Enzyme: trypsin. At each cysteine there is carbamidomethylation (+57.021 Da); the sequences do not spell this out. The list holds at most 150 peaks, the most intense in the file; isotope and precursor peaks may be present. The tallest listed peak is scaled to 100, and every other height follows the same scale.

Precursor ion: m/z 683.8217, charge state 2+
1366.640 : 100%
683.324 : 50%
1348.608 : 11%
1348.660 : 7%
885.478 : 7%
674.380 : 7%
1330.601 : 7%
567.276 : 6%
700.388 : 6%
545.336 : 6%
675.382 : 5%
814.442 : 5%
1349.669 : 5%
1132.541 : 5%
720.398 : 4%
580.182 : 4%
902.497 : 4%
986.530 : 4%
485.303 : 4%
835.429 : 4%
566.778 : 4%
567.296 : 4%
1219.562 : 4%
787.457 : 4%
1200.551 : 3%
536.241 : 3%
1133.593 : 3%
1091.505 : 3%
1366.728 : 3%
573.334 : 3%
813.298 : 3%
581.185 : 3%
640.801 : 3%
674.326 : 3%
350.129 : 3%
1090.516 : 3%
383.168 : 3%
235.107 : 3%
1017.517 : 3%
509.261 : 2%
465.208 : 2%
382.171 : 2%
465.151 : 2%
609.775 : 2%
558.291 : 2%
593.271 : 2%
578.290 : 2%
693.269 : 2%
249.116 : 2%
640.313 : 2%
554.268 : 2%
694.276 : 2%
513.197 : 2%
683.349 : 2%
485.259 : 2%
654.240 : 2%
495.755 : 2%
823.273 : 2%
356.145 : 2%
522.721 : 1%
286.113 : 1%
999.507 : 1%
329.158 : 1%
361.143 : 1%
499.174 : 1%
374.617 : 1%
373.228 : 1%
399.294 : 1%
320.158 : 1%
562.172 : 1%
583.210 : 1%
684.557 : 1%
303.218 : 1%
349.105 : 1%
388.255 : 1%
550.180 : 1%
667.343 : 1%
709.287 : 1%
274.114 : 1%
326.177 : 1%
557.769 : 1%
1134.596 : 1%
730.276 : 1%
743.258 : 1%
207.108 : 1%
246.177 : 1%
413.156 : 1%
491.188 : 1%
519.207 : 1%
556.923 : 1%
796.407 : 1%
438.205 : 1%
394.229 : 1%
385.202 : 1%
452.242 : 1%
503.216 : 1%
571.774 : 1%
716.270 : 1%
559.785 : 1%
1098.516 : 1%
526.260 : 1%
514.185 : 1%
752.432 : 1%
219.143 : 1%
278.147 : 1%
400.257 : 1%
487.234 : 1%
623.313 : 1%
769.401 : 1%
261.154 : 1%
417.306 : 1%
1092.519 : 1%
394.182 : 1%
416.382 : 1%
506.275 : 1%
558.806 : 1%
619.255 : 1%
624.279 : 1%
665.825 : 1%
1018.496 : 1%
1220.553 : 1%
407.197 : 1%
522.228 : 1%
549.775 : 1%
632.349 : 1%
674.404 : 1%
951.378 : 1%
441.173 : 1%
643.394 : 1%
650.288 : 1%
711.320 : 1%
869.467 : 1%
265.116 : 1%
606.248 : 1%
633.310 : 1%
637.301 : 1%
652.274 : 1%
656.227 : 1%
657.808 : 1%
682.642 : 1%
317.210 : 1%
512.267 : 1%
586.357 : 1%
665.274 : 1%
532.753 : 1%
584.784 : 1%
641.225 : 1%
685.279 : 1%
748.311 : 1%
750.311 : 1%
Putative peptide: SFDDDIEEIKR [0.99]
Formula: C58H91N15O23; Theoretical neutral mass: 1365.6412 Da; Mass error: -9.1 ppm; Bond coverage: 8 of 10; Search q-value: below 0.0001; Observed mass: 1365.629 Da; Residues whose order the peaks leave open: E8-I9, K10-R11
Assignments: 303.218: y2, 545.336: y4, 674.380: y5, 787.457: y6, 394.229: y6^2+, 902.497: y7, 1017.517: y8, 509.261: y8^2+, 1132.541: y9, 566.778: y9^2+, 640.313: y10^2+, 235.107: b2, 350.129: b3, 465.151: b4, 580.182: b5, 693.269: b6, 885.478: y7-17, 999.507: y8-18, 557.769: y9-18^2+, 562.172: b5-18, 207.108: a2, 665.274: a6, 1366.640: parent, 581.185: b5 13C, 675.382: y5 13C, 694.276: b6 13C